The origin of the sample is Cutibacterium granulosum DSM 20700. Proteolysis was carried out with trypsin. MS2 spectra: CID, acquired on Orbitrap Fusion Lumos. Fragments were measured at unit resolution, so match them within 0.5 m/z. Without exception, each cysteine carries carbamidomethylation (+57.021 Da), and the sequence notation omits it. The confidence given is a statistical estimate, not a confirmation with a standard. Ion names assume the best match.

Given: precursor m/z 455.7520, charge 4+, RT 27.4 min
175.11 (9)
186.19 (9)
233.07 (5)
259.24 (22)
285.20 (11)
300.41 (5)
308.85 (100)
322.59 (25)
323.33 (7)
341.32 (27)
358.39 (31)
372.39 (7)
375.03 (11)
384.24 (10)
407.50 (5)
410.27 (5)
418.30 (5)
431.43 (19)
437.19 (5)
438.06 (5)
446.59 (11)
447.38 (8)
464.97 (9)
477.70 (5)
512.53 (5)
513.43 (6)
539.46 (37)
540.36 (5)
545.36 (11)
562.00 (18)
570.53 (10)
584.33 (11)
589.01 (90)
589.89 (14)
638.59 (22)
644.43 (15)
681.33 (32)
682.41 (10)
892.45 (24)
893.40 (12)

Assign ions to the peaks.
175.11: y1
285.20: b2
322.59: b5(2+)
341.32: y5(2+) or y8(3+)
372.39: b6(2+)
446.59: y7(2+)
464.97: b8(2+)
513.43: b9(2+)
539.46: y9(2+)
545.36: b4
570.53: b10(2+)
584.33: y4
589.01: y10(2+)
638.59: y11(2+)
644.43: b5
681.33: y5
682.41: y5 13C
892.45: y7
893.40: y7 13C

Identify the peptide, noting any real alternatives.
{"RKPYVVGKPNPMMFR": "99%"}

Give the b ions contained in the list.
b2, b4, b5, b6, b8, b9 and b10.

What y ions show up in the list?
y1, y4, y5, y7, y9, y10 and y11.